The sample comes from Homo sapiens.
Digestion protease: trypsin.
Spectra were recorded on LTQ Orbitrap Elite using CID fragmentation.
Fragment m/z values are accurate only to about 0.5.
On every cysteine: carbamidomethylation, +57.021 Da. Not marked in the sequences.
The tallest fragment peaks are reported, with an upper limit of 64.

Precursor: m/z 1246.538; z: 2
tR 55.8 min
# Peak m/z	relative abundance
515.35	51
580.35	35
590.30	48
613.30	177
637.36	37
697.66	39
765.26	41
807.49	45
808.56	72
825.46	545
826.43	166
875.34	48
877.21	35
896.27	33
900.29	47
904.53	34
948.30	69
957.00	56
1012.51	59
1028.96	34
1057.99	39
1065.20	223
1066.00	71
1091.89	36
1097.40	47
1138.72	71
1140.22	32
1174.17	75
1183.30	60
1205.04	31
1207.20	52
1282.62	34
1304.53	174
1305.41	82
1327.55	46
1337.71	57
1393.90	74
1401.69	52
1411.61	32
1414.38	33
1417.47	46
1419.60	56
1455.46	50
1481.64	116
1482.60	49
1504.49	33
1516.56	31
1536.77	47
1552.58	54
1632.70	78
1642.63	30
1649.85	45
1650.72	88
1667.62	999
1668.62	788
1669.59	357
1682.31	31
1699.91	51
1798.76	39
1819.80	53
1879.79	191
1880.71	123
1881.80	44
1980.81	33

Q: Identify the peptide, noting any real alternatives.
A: {"FTDSENVCQERDADPDTFFAK": "99%"}

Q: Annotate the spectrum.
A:
1667.62 → b14
1668.62 → b14 isotope
825.46 → y7
1065.20 → y18++
1879.79 → b16
613.30 → y5
826.43 → y7 isotope
1880.71 → b16 isotope
1481.64 → b12
1650.72 → b14-NH3
957.00 → y16++
1552.58 → b13
1699.91 → y14
1482.60 → b12 isotope
807.49 → y7-H2O
1798.76 → y15
580.35 → b5
1282.62 → y11
1980.81 → b17
1411.61 → y12

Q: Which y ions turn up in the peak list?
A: y5, y7, y11, y12, y14, y15, y16 and y18.

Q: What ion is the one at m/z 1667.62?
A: m/z 1667.62 is b14: the first 14 residues (FTDSENVCQERDAD), charge 1+.

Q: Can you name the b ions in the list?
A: b5, b12, b13, b14, b16 and b17.